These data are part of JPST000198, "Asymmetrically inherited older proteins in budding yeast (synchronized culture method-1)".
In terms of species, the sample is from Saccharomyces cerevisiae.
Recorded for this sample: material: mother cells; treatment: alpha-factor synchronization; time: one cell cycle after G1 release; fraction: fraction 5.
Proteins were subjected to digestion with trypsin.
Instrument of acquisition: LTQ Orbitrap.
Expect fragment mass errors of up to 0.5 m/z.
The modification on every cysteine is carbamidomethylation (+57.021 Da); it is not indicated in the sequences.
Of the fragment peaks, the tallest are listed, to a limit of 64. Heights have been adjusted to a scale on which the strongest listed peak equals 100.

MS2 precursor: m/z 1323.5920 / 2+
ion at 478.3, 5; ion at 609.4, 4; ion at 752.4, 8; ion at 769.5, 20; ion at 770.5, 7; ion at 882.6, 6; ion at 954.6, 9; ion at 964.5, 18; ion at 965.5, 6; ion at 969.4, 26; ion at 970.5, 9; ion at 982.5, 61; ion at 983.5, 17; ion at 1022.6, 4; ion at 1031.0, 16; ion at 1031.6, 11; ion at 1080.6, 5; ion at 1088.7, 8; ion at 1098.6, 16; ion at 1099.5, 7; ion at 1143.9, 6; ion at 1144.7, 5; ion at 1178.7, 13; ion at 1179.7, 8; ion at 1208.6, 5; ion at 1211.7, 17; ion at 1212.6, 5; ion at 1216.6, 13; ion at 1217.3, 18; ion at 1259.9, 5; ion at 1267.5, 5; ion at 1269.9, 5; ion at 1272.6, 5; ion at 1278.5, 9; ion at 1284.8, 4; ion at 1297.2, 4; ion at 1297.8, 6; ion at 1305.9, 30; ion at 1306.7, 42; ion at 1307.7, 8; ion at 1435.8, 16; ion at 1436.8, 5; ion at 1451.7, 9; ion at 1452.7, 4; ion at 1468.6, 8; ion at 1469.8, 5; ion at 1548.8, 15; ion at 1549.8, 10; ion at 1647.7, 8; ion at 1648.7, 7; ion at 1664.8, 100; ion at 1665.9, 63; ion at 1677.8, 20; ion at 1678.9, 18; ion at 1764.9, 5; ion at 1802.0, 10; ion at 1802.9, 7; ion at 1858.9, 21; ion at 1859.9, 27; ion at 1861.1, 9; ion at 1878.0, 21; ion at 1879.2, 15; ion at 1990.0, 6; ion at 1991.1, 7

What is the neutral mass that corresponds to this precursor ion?
Neutral mass: 2645.169 Da; formula: (m/z − 1.00728) × 2.

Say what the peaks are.
478.3 = y4+, 609.4 = y5+, 769.5 = y6+, 882.6 = y7+, 969.4 = y8+, 1098.6 = y9+, 1211.7 = y10+, 1468.6 = y12+, 1664.8 = y14+, 1802.0 = y15+, 1858.9 = y16+, 1990.0 = y17+, 1031.0 = y18++, 1088.7 = y19++, 1216.6 = y22++, 982.5 = b10+, 1178.7 = b12+, 1306.7 = b13+, 1435.8 = b14+, 1548.8 = b15+, 1677.8 = b16+, 1764.9 = b17+, 1878.0 = b18+, 752.4 = y6-NH3+, 1451.7 = y12-NH3+, 1647.7 = y14-NH3+, 964.5 = b10-H2O+, 1859.9 = b18-H2O+, 954.6 = a10+, 970.5 = y8+ isotope, 983.5 = b10+ isotope, 1099.5 = y9+ isotope, 1179.7 = b12+ isotope, 1212.6 = y10+ isotope, 1307.7 = b13+ isotope, 1436.8 = b14+ isotope, 1452.7 = y12-NH3+ isotope, 1469.8 = y12+ isotope, 1549.8 = b15+ isotope, 1648.7 = y14-NH3+ isotope, 1665.9 = y14+ isotope, 1678.9 = b16+ isotope, 1802.9 = y15+ isotope, 1861.1 = b18-H2O+ isotope, 1879.2 = b18+ isotope, 1991.1 = y17+ isotope

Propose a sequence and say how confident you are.
LTGAQDAMGHPVQEIESLCMNCGK
ID confidence: 99%
Next best: none found